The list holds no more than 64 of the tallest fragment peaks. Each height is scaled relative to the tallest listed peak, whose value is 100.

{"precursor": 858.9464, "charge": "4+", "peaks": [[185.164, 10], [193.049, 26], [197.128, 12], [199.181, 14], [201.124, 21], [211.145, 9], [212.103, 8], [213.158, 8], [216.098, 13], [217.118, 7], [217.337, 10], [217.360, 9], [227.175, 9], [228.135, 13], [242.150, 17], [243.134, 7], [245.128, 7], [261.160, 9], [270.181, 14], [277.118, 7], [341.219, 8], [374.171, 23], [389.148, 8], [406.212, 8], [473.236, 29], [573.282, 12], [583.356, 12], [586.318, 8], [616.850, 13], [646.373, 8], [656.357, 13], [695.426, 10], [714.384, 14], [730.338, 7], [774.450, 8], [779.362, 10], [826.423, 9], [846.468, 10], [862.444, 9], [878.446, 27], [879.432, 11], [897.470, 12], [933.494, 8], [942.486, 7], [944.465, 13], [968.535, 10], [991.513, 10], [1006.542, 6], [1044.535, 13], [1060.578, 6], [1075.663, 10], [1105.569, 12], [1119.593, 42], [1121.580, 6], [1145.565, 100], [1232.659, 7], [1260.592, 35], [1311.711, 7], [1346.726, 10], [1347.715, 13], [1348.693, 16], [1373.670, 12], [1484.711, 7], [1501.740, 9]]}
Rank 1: LLRPGASYFNLNPFEVLQIDPDATDEELKK
ID confidence: 0.90
Molecular formula: C156H242N38O49 | Calculated mass: 3431.7613 Da | Precursor error: -1.4 ppm | Matched intensity: 47% | Cleavages seen: 13 of 29 | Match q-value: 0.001 | Neutral mass: 3431.756 Da
Identified fragments:
* 199.181 = a2
* 216.098 = int(GAS)
* 227.175 = b2
* 341.219 = int(VLQ)
* 374.171 = int(PFE)
* 473.236 = int(PFEV)
* 573.282 = y10(2+)
* 586.318 = int(PFEVL)
* 616.850 = b11(2+)
* 646.373 = y5
* 695.426 = b7
* 714.384 = int(PFEVLQ)
* 862.444 = y7
* 933.494 = y8
* 942.486 = y24(3+)
* 1119.593 = b10
* 1145.565 = y10
* 1232.659 = b11
* 1260.592 = y11
* 1346.726 = b12
* 1373.670 = y12
* 1484.711 = y13-NH3
* 1501.740 = y13

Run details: The analysed material came from Danio rerio. Experimental condition: material: regenerating mandible tissue. The protease used was trypsin. The data come from Q Exactive HF. Note that fragments of known charge are reported as if singly charged.